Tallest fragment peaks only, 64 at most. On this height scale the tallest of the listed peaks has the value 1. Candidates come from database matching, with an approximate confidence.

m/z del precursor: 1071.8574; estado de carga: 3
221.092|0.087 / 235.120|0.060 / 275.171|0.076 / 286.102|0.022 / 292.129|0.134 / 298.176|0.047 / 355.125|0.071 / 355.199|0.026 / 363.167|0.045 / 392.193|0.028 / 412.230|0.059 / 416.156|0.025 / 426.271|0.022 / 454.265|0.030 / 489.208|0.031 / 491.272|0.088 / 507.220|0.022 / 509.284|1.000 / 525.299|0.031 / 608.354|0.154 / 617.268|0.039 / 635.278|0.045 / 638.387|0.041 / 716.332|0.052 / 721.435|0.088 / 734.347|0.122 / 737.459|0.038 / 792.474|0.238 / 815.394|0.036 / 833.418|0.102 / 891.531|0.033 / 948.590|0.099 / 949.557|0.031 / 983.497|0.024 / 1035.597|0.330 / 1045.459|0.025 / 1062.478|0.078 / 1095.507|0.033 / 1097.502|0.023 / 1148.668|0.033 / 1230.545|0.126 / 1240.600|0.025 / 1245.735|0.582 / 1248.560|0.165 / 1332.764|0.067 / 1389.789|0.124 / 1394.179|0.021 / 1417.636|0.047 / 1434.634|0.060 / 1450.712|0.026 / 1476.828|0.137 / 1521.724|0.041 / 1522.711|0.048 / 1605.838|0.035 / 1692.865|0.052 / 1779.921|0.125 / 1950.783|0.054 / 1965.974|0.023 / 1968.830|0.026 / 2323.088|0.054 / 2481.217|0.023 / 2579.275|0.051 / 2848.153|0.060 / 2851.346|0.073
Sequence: YGAAGSQVVDNWWSSESGSPISGVALVPHAGK
Confidence: very strong, 99%
Lower-ranked matches: none in contention
Error: -0.7 ppm; Share of listed intensity explained: 85%; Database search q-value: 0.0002; Protein: Uncharacterized protein (SMACR_06580, A0A8S8ZPQ5); Protein positions: 405-436; Organism: Sordaria macrospora; Neutral mass: 3212.550 Da; Residues whose order the peaks leave open: Y1-G2, G5-S6, D10-N11, S22-G23, A30-K32
Fragment annotation: 221.092 [b2+], 235.120 [internal PH], 275.171 [y3+], 292.129 [b3+], 298.176 [internal SPI], 355.199 [internal GSPI], 363.167 [b4+], 412.230 [y4+], 416.156 [internal DNW], 454.265 [internal PISGV], 489.208 [b6-H2O+], 507.220 [b6+], 509.284 [y5+], 525.299 [internal PISGVA], 608.354 [y6+], 617.268 [b7-H2O+], 635.278 [b7+], 716.332 [b8-H2O+], 721.435 [y7+], 734.347 [b8+], 792.474 [y8+], 815.394 [b9-H2O+], 833.418 [b9+], 891.531 [y9+], 983.497 [y20++], 1035.597 [y11+], 1045.459 [b11-NH3+], 1062.478 [b11+], 1148.668 [y12+], 1230.545 [b12-H2O+], 1240.600 [y24++], 1245.735 [y13+], 1248.560 [b12+], 1332.764 [y14+], 1389.789 [y15+], 1417.636 [b13-NH3+], 1434.634 [b13+], 1476.828 [y16+], 1605.838 [y17+], 1692.865 [y18+], 1779.921 [y19+], 1965.974 [y20+], 1968.830 [b19+], 2579.275 [y25+], 2851.346 [y28+]

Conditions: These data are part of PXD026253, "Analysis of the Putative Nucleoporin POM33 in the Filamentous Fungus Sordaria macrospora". The specimen is from Sordaria macrospora. Sample details: material: mycelium; medium: biomalt maize medium (BMM), liquid; time: 3 days growth; extract: anti-TagRFP-T pulldown, in-gel tryptic digest. The proteins were cleaved with trypsin. Spectrometer: Q Exactive HF. Multiply charged fragments may be listed at their singly charged m/z, since the data were charge-deconvoluted.